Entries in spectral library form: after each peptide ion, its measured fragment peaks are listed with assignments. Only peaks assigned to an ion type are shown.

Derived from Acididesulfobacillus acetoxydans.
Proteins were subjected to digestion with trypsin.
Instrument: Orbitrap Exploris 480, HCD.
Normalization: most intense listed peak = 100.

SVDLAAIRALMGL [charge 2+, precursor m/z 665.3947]
1) pico m/z 104.054, int. 22.9 = Imm-M
2) pico m/z 132.102, int. 9.2 = y1
3) pico m/z 159.114, int. 75.6 = a2
4) pico m/z 171.115, int. 8.3 = y2-18
5) pico m/z 187.109, int. 50.3 = b2
6) pico m/z 189.125, int. 18.5 = y2
7) pico m/z 201.124, int. 15.7 = internal DL-28
8) pico m/z 229.121, int. 9.6 = internal DL
9) pico m/z 302.137, int. 77.5 = b3
10) pico m/z 320.165, int. 18.3 = y3
11) pico m/z 397.212, int. 12.8 = b4-18
12) pico m/z 415.222, int. 9.7 = b4
13) pico m/z 468.251, int. 11.7 = b5-18
14) pico m/z 656.375, int. 10.1 = p-18^2
15) pico m/z 660.392, int. 26.0 = y6
16) pico m/z 773.476, int. 33.4 = y7
17) pico m/z 826.476, int. 11.6 = b8
18) pico m/z 844.516, int. 90.8 = y8
19) pico m/z 897.515, int. 25.9 = b9
20) pico m/z 915.548, int. 100.0 = y9
21) pico m/z 1010.600, int. 38.0 = b10
22) pico m/z 1028.634, int. 33.9 = y10
23) pico m/z 1141.652, int. 19.4 = b11
24) pico m/z 1143.675, int. 70.3 = y11
Posterior probability: 90%